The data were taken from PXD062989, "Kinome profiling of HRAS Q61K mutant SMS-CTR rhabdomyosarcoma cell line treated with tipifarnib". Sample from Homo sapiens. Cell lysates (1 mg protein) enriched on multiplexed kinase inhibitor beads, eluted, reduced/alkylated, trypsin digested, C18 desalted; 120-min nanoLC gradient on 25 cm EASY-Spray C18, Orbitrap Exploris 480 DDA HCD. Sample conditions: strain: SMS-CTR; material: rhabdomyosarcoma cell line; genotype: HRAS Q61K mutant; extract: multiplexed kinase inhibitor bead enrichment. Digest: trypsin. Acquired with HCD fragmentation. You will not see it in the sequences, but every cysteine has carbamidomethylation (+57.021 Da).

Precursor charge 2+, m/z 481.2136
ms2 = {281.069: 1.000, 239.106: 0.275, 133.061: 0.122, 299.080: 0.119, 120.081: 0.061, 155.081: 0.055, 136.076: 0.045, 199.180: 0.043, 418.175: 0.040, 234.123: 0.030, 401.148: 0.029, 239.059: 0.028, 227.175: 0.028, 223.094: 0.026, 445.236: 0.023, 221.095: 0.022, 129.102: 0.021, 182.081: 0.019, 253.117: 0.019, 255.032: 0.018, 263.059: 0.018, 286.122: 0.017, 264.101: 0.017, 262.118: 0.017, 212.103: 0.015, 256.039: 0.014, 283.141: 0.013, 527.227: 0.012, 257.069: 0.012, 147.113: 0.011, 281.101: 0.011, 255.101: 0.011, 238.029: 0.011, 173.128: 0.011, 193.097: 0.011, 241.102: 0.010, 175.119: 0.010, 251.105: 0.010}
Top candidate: NFGGPAPGMN [likely]
Precursor neutral mass: 960.413 Da
Assignments: [(133.061, "y1"), (264.101, "y2"), (418.175, "y4"), (262.118, "b2"), (401.148, "y4-NH3"), (527.227, "b6-NH3"), (234.123, "a2"), (120.081, "immonium F")]